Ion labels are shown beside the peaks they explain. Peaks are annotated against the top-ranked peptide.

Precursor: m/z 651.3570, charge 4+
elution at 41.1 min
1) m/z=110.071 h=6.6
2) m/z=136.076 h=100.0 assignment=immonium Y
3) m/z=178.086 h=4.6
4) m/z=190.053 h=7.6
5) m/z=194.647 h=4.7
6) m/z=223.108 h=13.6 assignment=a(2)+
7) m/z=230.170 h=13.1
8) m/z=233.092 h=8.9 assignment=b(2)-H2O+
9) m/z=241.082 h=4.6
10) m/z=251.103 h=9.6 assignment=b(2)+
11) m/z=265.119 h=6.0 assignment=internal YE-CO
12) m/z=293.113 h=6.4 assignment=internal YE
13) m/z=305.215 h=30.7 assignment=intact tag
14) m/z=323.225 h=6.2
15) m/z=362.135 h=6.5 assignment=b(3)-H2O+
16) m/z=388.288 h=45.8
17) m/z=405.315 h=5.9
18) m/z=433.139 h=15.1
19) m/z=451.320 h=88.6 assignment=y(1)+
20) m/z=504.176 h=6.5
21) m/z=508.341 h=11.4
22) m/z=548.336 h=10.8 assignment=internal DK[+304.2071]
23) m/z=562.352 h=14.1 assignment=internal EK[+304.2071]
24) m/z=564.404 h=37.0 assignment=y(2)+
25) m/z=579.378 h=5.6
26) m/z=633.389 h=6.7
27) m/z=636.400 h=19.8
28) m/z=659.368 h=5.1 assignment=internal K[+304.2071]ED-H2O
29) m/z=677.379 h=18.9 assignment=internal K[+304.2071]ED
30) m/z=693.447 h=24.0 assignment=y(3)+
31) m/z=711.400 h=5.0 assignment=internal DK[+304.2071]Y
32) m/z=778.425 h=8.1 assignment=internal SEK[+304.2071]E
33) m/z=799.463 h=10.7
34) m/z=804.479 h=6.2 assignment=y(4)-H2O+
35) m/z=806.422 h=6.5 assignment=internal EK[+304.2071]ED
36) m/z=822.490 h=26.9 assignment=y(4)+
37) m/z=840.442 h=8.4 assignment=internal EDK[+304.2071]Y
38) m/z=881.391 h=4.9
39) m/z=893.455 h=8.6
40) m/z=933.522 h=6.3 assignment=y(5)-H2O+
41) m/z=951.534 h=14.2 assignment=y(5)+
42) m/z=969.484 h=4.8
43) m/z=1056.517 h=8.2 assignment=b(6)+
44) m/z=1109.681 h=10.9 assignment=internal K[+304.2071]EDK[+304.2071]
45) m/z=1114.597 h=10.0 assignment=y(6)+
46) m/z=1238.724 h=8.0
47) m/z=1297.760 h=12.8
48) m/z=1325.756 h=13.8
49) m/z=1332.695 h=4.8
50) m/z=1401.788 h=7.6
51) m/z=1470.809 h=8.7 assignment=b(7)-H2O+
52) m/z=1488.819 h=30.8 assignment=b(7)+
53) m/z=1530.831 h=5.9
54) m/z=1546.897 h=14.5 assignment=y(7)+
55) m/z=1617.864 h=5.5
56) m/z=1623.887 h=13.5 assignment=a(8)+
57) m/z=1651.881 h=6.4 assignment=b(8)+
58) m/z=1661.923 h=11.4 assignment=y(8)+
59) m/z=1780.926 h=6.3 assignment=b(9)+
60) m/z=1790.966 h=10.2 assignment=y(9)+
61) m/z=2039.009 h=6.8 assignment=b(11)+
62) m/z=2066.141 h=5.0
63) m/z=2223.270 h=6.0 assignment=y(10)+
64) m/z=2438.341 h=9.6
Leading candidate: YSEK[+304.2071]EDK[+304.2071]YEEEIK[+304.2071]
Probability correct: 99%
Chemical formula: C98[13C]21H187N19[15N]6O38
Share of listed intensity explained: 69%
Taxon: Rattus norvegicus
Measured neutral mass: 2601.399 Da
Order not shown by the fragments: Y1-S2

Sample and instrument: The biological material was derived from Rattus norvegicus. Experimental condition: material: hippocampus; time: young adult (8 weeks old at start); tmt mix: ethanol gavage and water gavage rats; fraction: 14. Proteins were proteolysed with trypsin. MS used: Q Exactive HF.